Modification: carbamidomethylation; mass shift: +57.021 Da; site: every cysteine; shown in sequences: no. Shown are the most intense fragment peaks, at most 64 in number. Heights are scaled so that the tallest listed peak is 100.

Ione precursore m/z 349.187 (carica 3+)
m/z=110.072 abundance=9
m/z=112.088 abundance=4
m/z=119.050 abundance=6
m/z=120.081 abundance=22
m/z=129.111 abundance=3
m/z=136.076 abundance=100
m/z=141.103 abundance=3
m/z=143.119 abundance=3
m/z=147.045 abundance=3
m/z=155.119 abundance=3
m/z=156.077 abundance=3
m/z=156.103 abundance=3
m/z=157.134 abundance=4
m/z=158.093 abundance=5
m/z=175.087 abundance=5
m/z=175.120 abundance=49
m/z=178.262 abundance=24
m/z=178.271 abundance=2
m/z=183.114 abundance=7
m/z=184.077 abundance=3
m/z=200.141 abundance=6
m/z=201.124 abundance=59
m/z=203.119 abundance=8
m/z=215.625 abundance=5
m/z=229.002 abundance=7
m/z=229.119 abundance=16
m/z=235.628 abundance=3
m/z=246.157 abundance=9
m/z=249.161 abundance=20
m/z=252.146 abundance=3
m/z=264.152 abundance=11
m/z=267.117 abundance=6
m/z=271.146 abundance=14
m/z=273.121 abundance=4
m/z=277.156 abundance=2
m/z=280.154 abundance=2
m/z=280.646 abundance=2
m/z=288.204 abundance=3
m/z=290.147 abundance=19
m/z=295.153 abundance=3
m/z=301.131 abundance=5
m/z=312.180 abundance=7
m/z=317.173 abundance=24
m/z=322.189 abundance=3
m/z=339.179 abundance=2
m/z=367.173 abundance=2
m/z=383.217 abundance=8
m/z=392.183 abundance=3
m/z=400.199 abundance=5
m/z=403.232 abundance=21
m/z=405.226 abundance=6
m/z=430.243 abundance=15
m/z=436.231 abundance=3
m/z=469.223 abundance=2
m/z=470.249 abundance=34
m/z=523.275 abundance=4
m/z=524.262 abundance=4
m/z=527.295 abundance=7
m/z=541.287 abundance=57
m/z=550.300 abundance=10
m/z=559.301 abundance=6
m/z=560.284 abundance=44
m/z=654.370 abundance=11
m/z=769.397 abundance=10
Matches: {"YLDIASAHR": "very high"}
Mods: none; Formula: C46H72N14O14; Monoisotopic mass: 1044.5352 Da; Protein: Nitrogenase iron-molybdenum cofactor biosynthesis protein NifE (RHE_PD00199, Q8KL98); Position in protein: 233-241; Precursor neutral mass: 1044.539 Da
Assigned peaks: 110.072 = immonium H, 112.088 = immonium R-NH3, 136.076 = immonium Y, 158.093 = y1-NH3, 175.120 = y1, 201.124 = internal-LD-CO, 229.119 = internal-LD, 235.628 = y4 2+, 249.161 = a2, 271.146 = y5 2+, 277.156 = b2, 295.153 = y2-NH3, 312.180 = y2, 367.173 = internal-ASAH, 383.217 = y3, 392.183 = b3, 470.249 = y4, 523.275 = y5-H2O, 524.262 = y5-NH3, 541.287 = y5, 654.370 = y6, 769.397 = y7

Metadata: Source organism: Rhizobium etli CFN 42. Recorded for this sample: strain: CFN42; material: bacteroids from root nodules; setting: symbiosis with Phaseolus vulgaris; time: 18 days post-inoculation. The proteins were cleaved with trypsin. Tandem mass spectra were obtained on LTQ by means of HCD fragmentation.